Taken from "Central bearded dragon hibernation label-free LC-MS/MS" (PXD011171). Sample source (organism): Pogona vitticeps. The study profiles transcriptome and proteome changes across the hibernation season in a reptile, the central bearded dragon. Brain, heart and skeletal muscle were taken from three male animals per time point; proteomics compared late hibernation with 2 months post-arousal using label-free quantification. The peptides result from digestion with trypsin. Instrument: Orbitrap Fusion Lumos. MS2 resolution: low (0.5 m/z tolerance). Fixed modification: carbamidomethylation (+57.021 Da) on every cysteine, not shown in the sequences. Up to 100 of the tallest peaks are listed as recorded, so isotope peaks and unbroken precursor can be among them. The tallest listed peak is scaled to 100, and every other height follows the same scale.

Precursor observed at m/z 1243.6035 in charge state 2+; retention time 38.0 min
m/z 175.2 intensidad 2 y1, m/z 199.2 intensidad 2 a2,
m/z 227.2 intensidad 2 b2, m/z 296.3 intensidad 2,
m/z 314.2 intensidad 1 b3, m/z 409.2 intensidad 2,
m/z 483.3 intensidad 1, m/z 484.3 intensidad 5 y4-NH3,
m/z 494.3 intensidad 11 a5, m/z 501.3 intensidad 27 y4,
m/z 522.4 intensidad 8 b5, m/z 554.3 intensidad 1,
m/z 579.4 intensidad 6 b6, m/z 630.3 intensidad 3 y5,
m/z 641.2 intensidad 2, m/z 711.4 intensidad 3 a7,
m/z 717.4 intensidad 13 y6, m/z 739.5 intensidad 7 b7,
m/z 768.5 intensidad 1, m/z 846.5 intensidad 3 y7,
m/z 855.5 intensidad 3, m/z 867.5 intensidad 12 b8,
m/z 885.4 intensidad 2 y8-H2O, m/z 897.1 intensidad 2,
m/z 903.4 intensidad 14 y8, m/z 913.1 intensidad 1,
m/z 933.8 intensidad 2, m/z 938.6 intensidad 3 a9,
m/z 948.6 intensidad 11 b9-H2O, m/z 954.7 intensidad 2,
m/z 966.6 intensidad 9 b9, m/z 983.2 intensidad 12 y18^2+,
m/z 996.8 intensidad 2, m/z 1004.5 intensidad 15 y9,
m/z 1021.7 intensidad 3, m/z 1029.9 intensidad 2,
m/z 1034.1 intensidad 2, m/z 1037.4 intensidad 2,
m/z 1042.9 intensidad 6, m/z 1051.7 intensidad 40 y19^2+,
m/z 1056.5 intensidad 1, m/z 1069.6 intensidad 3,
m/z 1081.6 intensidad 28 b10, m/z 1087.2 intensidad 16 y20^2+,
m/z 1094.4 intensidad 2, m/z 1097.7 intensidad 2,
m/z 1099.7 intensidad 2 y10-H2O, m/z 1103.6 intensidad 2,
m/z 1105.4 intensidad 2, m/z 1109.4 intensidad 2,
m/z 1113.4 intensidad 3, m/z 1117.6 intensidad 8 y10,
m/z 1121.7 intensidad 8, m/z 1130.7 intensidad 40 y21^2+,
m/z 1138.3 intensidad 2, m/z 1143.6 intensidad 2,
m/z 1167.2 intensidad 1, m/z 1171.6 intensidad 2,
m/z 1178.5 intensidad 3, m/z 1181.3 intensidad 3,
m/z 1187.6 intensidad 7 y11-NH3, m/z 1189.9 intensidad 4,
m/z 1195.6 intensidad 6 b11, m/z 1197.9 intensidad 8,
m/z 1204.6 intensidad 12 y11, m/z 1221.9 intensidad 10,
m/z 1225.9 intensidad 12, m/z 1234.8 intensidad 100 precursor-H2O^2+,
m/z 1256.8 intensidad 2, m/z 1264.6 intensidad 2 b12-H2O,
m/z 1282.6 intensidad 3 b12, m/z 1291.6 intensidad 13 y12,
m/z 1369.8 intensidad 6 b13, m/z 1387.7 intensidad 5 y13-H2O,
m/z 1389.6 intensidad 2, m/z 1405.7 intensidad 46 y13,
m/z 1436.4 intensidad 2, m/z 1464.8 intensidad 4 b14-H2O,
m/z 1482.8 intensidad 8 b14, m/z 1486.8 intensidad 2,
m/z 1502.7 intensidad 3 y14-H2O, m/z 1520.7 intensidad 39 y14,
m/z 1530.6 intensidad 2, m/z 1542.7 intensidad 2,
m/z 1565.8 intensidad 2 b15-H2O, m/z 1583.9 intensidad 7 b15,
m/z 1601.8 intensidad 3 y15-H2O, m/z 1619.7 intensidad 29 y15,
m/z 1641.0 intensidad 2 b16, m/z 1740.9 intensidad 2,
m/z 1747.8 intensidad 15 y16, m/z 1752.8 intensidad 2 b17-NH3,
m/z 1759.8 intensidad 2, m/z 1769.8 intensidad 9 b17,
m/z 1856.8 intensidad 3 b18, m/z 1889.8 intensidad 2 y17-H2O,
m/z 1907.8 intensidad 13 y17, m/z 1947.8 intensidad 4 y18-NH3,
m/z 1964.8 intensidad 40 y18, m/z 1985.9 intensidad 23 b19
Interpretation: IISAHGCKVDNSSLTGESEPQTR
Probability: 99%
PTMs: only the fixed ones | Formula: C101H168N32O39S | Precursor error: +2.3 ppm | Bond coverage: 19 of 22